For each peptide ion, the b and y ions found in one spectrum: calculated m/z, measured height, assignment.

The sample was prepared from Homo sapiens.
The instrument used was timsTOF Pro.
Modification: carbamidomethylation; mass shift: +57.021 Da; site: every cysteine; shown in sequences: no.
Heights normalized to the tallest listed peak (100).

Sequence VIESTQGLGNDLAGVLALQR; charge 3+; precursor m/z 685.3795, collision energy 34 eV
303.178 34 y2
342.202 25 b3
416.262 26 y3
429.234 23 b4
487.299 44 y4
600.383 91 y5
658.341 19 b6
698.899 30 y14 2+
699.451 49 y6
715.362 21 b7
756.473 100 y7
827.510 56 y8
828.446 24 b8
885.468 11 b9
940.594 18 y9
999.511 11 b10
1055.621 19 y10
1114.537 28 b11
1355.680 5 b14

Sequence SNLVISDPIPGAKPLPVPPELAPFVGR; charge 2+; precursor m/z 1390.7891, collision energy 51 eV
575.330 58 y5
759.451 12 y7
939.515 53 b9
1082.599 90 y10
1278.720 48 y12
1391.805 100 y13

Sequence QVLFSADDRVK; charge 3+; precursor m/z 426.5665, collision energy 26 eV
259.158 64 y4 2+
316.672 44 y5 2+
395.706 43 y7 2+
402.282 72 y3
469.241 32 y8 2+
517.309 72 y4
632.336 94 y5
646.356 25 b6
703.373 60 y6
790.405 100 y7
937.474 28 y8

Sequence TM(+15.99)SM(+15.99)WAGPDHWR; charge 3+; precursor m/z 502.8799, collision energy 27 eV
249.632 35 y3 2+
361.198 24 y2
384.183 45 y6 2+
419.701 44 y7 2+
483.158 11 b4
498.257 34 y3
512.741 40 y8 2+
586.259 34 y9 2+
613.284 45 y4
629.775 32 y10 2+
710.337 28 y5
740.274 5 b6
767.358 100 y6
797.296 33 b7
838.395 22 y7
1024.475 5 y8

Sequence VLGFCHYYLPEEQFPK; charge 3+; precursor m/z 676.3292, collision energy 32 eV
244.166 36 y2
391.234 43 y3
437.719 100 y7 2+
494.261 43 y8 2+
519.293 53 y4
520.737 59 b8 2+
577.280 19 b5
648.335 68 y5
714.339 36 b6
725.854 39 y11 2+
777.378 22 y6
805.869 59 y12 2+
874.430 69 y7
877.403 19 b7
907.914 83 y14 2+
964.456 64 y15 2+
987.515 9 y8
1040.466 35 b8
1150.578 28 y9
1153.550 19 b9
1313.641 43 y10

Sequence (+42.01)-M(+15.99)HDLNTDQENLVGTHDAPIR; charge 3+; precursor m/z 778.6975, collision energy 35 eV
327.112 81 b2
354.693 61 y6 2+
385.256 44 y3
405.217 55 y7 2+
433.728 47 y8 2+
442.139 22 b3
443.174 74 b7 2+
456.293 73 y4
483.262 60 y9 2+
507.203 72 b8 2+
539.804 73 y10 2+
555.223 45 b4
571.320 70 y5
571.725 61 b9 2+
596.825 59 y11 2+
628.746 54 b10 2+
669.266 38 b5
685.288 70 b11 2+
708.379 29 y6
725.376 51 y13 2+
770.314 41 b6
809.426 23 y7
833.413 66 y15 2+
866.448 100 y8
885.341 67 b7
890.435 50 y16 2+
939.900 43 b16 2+
946.977 28 y17 2+
965.516 47 y9
1004.490 46 y18 2+
1073.020 23 y19 2+
1078.600 64 y10
1080.487 90 b19 2+
1142.442 19 b9
1192.643 73 y11
1256.485 9 b10
1369.569 59 b11

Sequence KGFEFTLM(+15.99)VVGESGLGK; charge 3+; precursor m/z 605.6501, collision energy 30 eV
317.218 43 y3
355.679 79 b6 2+
461.272 47 y5
462.235 44 b4
485.739 43 b8 2+
590.314 32 y6
609.303 20 b5
613.318 56 b11 2+
647.336 100 y7
677.839 21 b12 2+
710.351 8 b6
746.404 84 y8
823.435 37 b7
845.473 10 y9
970.470 12 b8
1069.539 37 b9

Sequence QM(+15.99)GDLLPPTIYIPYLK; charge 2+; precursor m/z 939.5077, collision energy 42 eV
276.101 45 b2
448.150 21 b4
520.313 94 y4
561.234 34 b5
633.397 22 y5
674.318 100 b6
796.460 19 y6
868.423 11 b8
909.544 4 y7
969.471 17 b9
1082.555 6 b10
1107.645 4 y9
1204.698 35 y10
1317.782 9 y11
1358.702 4 b12
1430.866 4 y12

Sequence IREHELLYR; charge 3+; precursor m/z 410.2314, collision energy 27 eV
270.192 44 b2
333.172 66 b5 2+
338.182 16 y2
399.235 37 b3
451.266 82 y3
536.294 100 b4
558.301 65 y8 2+
564.350 68 y4
665.337 28 b5
693.393 69 y5
830.452 8 y6
959.495 36 y7